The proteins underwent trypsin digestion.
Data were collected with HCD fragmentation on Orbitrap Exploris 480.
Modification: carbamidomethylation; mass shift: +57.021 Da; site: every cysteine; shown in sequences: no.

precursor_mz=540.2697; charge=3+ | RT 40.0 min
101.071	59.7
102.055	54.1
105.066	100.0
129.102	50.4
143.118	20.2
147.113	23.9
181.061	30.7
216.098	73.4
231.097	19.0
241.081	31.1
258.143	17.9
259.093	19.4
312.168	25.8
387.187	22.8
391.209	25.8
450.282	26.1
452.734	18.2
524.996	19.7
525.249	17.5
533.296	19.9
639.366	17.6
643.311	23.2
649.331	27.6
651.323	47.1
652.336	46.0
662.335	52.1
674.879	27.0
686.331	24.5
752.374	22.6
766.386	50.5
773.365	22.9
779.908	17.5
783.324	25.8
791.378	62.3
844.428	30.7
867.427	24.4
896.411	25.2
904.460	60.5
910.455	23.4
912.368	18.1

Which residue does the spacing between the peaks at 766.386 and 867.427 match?
Spacing 101.041 -> threonine (T), residue mass 101.048.

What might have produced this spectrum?
* YRAPYTTNSDFRK	99%

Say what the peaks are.
147.113 = y1, 450.282 = y3, 652.336 = y5, 766.386 = y6, 867.427 = y7, 391.209 = b3, 651.323 = b5, 752.374 = b6, 129.102 = y1-H2O
Likely co-fragmented peptide: SQEEEERQLQLEEEKEK (4+), giving 216.098 = b2, 533.296 = y4, 662.335 = y5, 791.378 = y6, 904.460 = y7